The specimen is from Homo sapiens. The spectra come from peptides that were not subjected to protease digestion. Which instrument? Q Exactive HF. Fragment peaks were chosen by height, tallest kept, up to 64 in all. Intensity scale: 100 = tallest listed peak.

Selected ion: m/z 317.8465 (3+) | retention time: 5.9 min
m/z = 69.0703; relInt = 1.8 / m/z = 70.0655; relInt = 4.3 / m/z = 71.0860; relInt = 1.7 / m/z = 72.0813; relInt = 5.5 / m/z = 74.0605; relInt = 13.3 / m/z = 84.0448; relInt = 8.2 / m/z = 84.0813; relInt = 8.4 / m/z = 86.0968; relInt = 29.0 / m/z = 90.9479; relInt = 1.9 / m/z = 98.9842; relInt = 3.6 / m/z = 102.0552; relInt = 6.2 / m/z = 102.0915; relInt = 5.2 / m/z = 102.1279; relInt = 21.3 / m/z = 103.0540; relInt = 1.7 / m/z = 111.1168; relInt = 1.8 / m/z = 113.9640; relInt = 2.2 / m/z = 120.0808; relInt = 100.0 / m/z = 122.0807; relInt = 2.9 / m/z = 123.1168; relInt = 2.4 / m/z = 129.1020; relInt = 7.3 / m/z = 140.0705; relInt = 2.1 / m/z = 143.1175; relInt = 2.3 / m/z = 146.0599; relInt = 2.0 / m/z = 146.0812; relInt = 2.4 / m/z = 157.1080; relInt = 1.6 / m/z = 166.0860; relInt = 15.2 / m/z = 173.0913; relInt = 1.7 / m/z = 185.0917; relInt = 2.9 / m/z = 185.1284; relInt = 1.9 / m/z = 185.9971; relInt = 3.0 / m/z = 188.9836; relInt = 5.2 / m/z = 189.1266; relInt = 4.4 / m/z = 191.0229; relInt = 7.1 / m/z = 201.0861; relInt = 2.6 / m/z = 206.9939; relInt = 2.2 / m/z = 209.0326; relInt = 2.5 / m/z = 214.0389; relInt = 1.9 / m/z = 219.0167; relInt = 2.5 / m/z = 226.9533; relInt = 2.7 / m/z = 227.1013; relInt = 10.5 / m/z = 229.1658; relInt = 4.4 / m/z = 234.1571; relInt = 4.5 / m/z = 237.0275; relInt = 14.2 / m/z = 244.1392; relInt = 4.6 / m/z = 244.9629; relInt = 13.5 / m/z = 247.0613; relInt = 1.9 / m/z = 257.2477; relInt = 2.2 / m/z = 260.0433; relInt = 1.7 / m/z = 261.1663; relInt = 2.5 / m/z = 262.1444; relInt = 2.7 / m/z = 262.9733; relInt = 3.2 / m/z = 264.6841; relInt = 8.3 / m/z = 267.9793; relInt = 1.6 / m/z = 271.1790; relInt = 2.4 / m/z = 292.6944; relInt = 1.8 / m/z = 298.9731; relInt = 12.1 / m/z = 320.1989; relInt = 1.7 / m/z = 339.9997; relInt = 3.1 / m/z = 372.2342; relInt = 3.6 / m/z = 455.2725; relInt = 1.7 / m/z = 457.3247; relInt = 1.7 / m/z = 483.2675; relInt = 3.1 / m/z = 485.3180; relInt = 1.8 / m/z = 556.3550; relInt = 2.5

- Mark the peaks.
  166.09 -> y1, 244.14 -> b2, 372.23 -> b3, 485.32 -> b4, 556.36 -> b5, 234.16 -> b4-H2O++, 457.32 -> a4, 74.06 -> imm(T), 84.04 -> imm(E-H2O), 84.08 -> imm(K-NH3), 86.10 -> imm(L/I), 102.06 -> imm(E), 120.08 -> imm(F)

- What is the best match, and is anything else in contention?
    RSKIAETF - very likely, 95%

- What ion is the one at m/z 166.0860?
  m/z 166.0860 is identified as y1, representing the last residue (F), charge 1+.